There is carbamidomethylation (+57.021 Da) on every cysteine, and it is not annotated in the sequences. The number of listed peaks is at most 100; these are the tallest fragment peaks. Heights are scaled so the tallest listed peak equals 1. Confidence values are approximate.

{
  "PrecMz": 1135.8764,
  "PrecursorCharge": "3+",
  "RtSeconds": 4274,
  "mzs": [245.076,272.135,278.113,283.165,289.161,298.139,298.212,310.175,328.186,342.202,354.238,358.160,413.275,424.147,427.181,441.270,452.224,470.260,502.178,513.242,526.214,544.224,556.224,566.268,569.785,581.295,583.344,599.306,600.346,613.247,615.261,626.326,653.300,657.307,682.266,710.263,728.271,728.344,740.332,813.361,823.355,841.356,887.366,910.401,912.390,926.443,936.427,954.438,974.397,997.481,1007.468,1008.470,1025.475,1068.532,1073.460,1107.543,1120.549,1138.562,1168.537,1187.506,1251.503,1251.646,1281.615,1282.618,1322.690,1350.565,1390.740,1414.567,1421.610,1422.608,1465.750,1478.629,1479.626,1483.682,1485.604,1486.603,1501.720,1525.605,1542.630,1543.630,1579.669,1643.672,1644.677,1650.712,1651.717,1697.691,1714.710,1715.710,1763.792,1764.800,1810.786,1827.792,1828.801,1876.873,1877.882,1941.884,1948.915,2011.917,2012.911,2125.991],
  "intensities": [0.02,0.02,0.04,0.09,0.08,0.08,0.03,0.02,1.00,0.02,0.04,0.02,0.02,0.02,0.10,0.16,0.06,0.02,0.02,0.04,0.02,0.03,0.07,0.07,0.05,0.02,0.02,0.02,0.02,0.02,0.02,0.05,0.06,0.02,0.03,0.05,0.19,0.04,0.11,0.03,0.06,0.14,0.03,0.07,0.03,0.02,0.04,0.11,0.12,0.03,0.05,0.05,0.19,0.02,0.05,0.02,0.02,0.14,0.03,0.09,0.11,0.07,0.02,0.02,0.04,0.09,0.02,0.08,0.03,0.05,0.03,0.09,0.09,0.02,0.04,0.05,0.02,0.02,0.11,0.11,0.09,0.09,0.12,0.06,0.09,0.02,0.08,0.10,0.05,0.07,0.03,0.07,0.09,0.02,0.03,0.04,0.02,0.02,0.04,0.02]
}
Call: DVLLPEAEEGDILAILATGAYNYSM(ox)SSNYNR
Estimated confidence: confident, 99%
Modified residues: oxidation on M25; Elemental formula: C148H229N37O53S; Calculated monoisotopic mass: 3404.6082 Da; Precursor mass error: -0.2 ppm; Explained intensity: 67%; Bond coverage: 20 of 30; Protein match: Diaminopimelate decarboxylase (lysA, A3DD89); Observed mass: 3404.607 Da; Residues the ladder does not order: D1-L3, P5-D11, N22-Y23, N30-R31
Fragment assignments: y(2)-NH3+ at 272.135; y(2)+ at 289.161; PEA internal at 298.139; ILA internal at 298.212; b(3)-H2O+ at 310.175; b(3)+ at 328.186; DIL internal at 342.202; a(4)+ at 413.275; PEAE internal at 427.181; b(4)+ at 441.270; y(3)+ at 452.224; PEAEE internal at 556.224; y(4)+ at 566.268; PEAEEG internal at 613.247; y(5)+ at 653.300; y(6)+ at 740.332; y(7)+ at 887.366; y(8)-CH4SO+ at 910.401; y(8)+ at 974.397; y(9)-CH4SO+ at 1073.460; b(11)+ at 1168.537; y(10)-CH4SO+ at 1187.506; y(10)+ at 1251.503; b(12)+ at 1281.615; b(12)+ 13C at 1282.618; y(11)-CH4SO+ at 1350.565; y(11)+ at 1414.567; y(12)-CH4SO+ at 1421.610; y(12)-CH4SO+ 13C at 1422.608; b(14)+ at 1465.750; y(13)-CH4SO+ at 1478.629; y(13)-CH4SO+ 13C at 1479.626; y(12)+ at 1485.604; y(12)+ 13C at 1486.603; y(13)-NH3+ at 1525.605; y(13)+ at 1542.630; y(13)+ 13C at 1543.630; y(14)-CH4SO+ at 1579.669; y(14)+ at 1643.672; y(14)+ 13C at 1644.677; y(15)-CH4SO+ at 1650.712; y(15)-CH4SO+ 13C at 1651.717; y(15)-NH3+ at 1697.691; y(15)+ at 1714.710; y(15)+ 13C at 1715.710; y(16)-CH4SO+ at 1763.792; y(16)-CH4SO+ 13C at 1764.800; y(16)+ at 1827.792; y(16)+ 13C at 1828.801; y(17)-CH4SO+ at 1876.873; y(17)-CH4SO+ 13C at 1877.882; y(18)+ at 2011.917; y(18)+ 13C at 2012.911

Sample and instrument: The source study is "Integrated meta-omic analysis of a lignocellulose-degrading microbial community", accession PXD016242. Sample details: organism: SEM1b microbial consortium (Ruminiclostridium thermocellum, Coprothermobacter proteolyticus, Methanothermobacter thermautotrophicus and others); material: cells from culture; medium: spruce cellulose medium; time: 18 h. Digestion protease: trypsin. For these measurements the instrument was Q Exactive and fragmentation was done by HCD.